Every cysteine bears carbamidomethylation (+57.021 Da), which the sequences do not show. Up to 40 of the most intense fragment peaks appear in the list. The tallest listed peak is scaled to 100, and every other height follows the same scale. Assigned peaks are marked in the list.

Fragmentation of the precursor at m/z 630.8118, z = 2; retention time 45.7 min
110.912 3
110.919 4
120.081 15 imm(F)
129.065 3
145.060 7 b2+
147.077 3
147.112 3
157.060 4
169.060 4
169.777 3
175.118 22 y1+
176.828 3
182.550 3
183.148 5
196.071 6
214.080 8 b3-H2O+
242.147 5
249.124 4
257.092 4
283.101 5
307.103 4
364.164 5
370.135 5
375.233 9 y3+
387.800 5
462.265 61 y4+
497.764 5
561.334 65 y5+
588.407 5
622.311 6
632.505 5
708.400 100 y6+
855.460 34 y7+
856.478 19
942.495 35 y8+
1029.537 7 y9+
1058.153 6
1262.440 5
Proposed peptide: GSSSSFFVSSIR (very high)
Mods: none; Chemical formula: C55H85N15O19; Precursor mass error: -4.4 ppm; Share of listed intensity explained: 74%; Bond coverage: 9 of 11; Organism: Homo sapiens; Precursor neutral mass: 1259.609 Da

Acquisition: Species sampled: Homo sapiens. Fragmentation used: HCD.